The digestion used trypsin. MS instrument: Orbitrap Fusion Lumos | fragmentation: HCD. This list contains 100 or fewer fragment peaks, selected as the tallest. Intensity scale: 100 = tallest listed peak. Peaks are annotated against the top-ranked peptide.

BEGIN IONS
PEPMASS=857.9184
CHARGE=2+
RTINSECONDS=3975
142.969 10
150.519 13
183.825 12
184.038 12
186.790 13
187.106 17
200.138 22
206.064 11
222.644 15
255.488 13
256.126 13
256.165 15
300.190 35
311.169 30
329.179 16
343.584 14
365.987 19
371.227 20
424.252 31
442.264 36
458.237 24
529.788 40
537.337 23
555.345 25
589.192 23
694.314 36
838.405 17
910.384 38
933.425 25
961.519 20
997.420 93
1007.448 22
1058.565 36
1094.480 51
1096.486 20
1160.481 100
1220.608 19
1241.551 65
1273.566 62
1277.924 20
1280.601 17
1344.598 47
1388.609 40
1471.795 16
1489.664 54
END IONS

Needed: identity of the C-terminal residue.
R (arginine).

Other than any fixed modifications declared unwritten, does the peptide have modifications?
Yes. To be listed: oxidation on M14.

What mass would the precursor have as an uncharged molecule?
Neutral mass = 2 × (m/z − 1.00728) = 1713.822 Da.

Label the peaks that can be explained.
  694.314 y6
  910.384 y8 +SE
  997.420 y9 +S
  1160.481 y10 +Y
  1273.566 y11 +L
  1344.598 y12 +A
  187.106 b2 +SV
  300.190 b3 +L
  371.227 b4 +A
  442.264 b5 +A
  555.345 b6 +L
  933.425 y9-CH4SO
  1096.486 y10-CH4SO
  1280.601 y12-CH4SO
  424.252 b5-H2O
  537.337 b6-H2O
  256.165 int LAA

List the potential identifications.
{"SVLAALYSSEGSVM(+15.99)ER": "firm, 99%"}
Probably co-isolated: NITFFSTNC(+57.02)VEGTAR (2+, m/z 858.90): b3 329.179, y9 1007.448, y10 1094.480, y11 1241.551, y12 1388.609, y13 1489.664